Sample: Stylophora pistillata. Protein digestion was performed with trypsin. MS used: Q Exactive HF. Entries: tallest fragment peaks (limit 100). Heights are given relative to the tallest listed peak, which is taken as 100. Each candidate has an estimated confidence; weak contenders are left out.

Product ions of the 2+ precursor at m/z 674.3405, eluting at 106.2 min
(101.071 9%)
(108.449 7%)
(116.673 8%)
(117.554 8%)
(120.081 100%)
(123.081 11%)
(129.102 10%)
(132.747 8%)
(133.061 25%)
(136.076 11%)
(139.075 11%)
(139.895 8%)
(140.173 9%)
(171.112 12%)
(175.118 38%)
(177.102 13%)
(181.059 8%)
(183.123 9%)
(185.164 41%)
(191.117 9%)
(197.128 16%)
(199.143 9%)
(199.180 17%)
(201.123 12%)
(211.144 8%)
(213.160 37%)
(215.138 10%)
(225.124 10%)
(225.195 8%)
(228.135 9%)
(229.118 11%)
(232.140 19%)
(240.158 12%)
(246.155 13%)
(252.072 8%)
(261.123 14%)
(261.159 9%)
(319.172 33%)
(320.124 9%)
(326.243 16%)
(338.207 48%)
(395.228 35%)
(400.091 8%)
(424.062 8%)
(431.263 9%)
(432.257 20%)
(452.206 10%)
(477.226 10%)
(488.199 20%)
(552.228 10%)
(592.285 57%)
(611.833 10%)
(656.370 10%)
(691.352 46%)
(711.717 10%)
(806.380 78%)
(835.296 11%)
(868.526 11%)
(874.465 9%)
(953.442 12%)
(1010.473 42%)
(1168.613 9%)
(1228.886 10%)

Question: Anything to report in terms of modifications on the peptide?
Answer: Yes, the peptide bears cyclisation to pyroglutamate on the N-terminus and carbamidomethylation on C8.

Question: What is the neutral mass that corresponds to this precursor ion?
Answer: Result 1346.666 Da; calc: (m/z − 1.00728) × 2.

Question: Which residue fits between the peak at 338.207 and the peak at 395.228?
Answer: With a residue mass of 57.021, glycine (G) matches the gap of 57.021.

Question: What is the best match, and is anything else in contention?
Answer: (-17.03)-QILGFDVC(+57.02)LSGR (99%)

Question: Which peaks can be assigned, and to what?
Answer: {"Q immonium": 101.07, "F immonium": 120.08, "int LG": 171.11, "y1+": 175.12, "a2+": 197.13, "int LS": 201.12, "b2+": 225.12, "y2+": 232.14, "y3+": 319.17, "int GFD": 320.12, "b3+": 338.21, "b4+": 395.23, "int ILGF": 431.26, "y4+": 432.26, "y8++": 477.23, "y5+": 592.29, "y6+": 691.35, "y7+": 806.38, "y8+": 953.44, "y9+": 1010.47}

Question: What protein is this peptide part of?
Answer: Vitellogenin (AWC38_SpisGene2954, A0A2B4SSW5), residues 1032 to 1043; number of other genes with the same peptide: 1.

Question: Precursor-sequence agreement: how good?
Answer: Error +0.9 ppm vs. calculated m/z 674.3399.